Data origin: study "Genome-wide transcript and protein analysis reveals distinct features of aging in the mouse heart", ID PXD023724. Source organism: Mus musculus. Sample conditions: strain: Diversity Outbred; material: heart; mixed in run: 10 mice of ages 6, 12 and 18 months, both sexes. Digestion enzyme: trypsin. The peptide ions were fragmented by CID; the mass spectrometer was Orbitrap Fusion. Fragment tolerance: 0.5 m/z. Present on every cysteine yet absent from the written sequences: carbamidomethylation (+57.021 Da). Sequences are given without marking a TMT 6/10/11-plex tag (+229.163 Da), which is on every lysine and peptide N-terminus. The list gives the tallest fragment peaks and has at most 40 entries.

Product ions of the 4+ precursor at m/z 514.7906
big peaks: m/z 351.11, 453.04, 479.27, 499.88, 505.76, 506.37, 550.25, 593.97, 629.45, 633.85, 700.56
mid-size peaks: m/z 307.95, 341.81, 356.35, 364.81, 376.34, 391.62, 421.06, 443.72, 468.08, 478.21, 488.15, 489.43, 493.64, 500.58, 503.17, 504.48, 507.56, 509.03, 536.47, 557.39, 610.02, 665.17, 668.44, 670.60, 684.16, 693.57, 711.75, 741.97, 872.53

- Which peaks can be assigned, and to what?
  364.81 b5^2, 376.34 y1, 443.72 y11^3, 453.04 b12^3, 479.27 b8^2, 489.43 y2, 536.47 b10^2, 550.25 y8^2, 557.39 b3-NH3, 593.97 y9^2, 629.45 y10^2, 665.17 y11^2, 693.57 y12^2, 700.56 y4, 741.97 y13^2

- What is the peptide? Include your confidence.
  RMGPGAASGGERPNLK
Confidence: confident
Could also be: none found

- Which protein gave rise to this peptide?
  Ras-related protein Rab-1B (Rab1b, Q9D1G1), residues 172 to 187.

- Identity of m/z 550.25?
  The signal at m/z 550.25 corresponds to y8^2, namely the last 8 residues (GGERPNLK), charge 2+.

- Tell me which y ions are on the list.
  y1, y2, y4, y8, y9, y10, y11, y12 and y13.

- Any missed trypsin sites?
  n = 1; after R1.